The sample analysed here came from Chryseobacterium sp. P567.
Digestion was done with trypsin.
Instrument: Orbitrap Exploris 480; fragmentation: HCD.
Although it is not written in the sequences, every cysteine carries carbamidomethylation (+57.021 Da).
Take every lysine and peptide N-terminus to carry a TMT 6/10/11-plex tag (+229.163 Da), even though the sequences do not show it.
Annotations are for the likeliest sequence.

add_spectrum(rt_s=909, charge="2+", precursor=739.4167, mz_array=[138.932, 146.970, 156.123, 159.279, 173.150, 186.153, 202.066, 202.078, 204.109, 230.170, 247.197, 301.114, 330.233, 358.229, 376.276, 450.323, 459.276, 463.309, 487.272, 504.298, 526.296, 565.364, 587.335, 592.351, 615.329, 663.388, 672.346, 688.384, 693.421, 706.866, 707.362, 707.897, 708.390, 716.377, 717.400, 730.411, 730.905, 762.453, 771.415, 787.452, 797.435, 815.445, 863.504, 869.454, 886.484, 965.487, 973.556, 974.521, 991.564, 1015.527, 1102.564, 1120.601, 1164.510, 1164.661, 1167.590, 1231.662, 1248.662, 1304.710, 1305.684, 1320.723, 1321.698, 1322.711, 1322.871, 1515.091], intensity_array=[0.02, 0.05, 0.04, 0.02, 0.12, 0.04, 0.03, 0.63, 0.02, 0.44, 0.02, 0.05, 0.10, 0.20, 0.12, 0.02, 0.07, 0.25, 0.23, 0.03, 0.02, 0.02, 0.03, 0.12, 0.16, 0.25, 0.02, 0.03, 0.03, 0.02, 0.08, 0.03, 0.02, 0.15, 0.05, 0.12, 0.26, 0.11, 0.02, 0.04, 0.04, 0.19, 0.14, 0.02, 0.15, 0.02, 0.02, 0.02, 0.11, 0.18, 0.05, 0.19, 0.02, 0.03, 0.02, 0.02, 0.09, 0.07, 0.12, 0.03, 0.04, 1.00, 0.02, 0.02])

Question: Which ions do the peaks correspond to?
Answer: 376.276 y1 | 463.309 y2 | 592.351 y3 | 663.388 y4 | 762.453 y5 | 863.504 y6 | 991.564 y7 | 1120.601 y8 | 358.229 b1 | 487.272 b2 | 615.329 b3 | 716.377 b4 | 815.445 b5 | 886.484 b6 | 1015.527 b7 | 1102.564 b8 | 973.556 y7-H2O | 797.435 b5-H2O | 869.454 b6-NH3 | 330.233 a1 | 459.276 a2 | 587.335 a3 | 688.384 a4 | 787.452 a5 | 730.411 precursor-H2O^2 | 730.905 precursor-NH3^2 | 230.170 cleaved tag

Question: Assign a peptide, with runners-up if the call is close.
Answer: QEQTVAESK - 0.99

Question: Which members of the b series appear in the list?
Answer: b1, b2, b3, b4, b5, b6, b7 and b8.

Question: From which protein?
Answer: YceI family protein (EU348_01150, A0A411DHL6, Chryseobacterium indologenes), residues 32 to 40.